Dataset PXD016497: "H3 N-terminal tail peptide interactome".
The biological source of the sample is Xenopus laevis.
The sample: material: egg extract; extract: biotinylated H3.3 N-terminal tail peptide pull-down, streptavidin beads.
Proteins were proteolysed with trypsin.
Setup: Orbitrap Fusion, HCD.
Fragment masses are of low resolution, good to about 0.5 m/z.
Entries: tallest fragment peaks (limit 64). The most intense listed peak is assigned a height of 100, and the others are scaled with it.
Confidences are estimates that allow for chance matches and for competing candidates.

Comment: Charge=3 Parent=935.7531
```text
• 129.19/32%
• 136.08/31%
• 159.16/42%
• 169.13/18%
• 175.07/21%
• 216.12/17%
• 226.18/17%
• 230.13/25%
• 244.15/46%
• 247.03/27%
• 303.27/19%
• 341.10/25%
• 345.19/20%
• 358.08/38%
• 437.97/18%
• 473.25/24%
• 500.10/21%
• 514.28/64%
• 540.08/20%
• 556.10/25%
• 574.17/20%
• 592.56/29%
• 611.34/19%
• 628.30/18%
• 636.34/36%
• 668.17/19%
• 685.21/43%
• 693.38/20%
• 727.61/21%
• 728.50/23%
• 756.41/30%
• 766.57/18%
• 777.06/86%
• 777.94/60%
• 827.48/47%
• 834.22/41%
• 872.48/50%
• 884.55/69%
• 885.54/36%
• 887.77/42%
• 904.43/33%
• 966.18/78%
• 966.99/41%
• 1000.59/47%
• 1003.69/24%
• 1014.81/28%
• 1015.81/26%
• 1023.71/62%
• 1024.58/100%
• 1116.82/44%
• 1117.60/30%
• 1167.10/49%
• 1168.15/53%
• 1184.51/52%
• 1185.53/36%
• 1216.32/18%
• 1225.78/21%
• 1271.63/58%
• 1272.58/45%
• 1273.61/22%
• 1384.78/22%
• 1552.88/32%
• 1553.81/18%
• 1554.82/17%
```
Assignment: NDQDTWDYTNPALSGQGDAAGNPNKR, probability 0.99
Modifications: none
Calculated monoisotopic mass: 2804.2386 Da
Precursor mass error: -0.4 ppm
Share of listed intensity explained: 56%
Backbone bonds with an ion: 20 of 25
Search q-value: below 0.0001
From protein: Heterogeneous nuclear ribonucleoprotein L (hnrnpl.S, A0A1L8F3Z6)
Neutral mass: 2804.237 Da
Assigned peaks:
136.08 Y immonium
159.16 W immonium
175.07 y_1
230.13 b_2
303.27 y_2
341.10 b_3-NH3
358.08 b_3
473.25 b_4
514.28 y_4
556.10 b_5-H2O
574.17 b_5
611.34 y_5-NH3
628.30 y_5
636.34 y_13++
685.21 y_6
728.50 y_15++
756.41 y_7
777.06 y_16++
827.48 y_8
834.22 y_17++
884.55 y_18++
966.18 y_19++
1023.71 y_20++
1116.82 y_21++
1167.10 y_22++
1184.51 y_12
1185.53 y_12 13C
1271.63 y_13
1272.58 y_13 13C
1384.78 y_14
1552.88 y_16
1553.81 y_16 13C